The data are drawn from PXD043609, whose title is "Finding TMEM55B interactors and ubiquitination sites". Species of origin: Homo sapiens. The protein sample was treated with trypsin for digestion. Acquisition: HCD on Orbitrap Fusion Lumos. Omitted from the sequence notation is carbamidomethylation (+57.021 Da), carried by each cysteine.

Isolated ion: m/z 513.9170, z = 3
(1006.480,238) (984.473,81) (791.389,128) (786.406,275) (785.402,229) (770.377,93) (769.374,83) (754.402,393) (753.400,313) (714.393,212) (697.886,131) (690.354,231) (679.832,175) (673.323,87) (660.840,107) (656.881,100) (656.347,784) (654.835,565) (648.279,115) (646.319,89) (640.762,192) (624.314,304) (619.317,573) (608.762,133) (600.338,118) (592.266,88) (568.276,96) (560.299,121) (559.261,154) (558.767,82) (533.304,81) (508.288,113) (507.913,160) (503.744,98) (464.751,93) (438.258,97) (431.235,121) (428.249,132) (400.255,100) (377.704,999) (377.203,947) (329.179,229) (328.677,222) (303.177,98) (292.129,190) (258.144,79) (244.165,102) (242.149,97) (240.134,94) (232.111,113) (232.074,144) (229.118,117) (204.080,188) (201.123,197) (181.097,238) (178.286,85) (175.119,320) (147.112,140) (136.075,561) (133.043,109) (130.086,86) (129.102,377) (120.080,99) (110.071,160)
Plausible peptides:
1. CAAPRPPSSSPEQR (confidence 90%)
Molecular formula: C62H102N22O22S; Precursor error: +2.1 ppm; Bond coverage: 6 of 13; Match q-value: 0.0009; Organism: Homo sapiens
Fragment annotation: 133.043 (a1); 175.119 (y1); 204.080 (a2); 232.074 (b2); 303.177 (y2); 507.913 (p-H2O 3+); 619.317 (y11 2+); 646.319 (y12-NH3 2+); 654.835 (y12 2+); 690.354 (y13 2+); 984.473 (y9)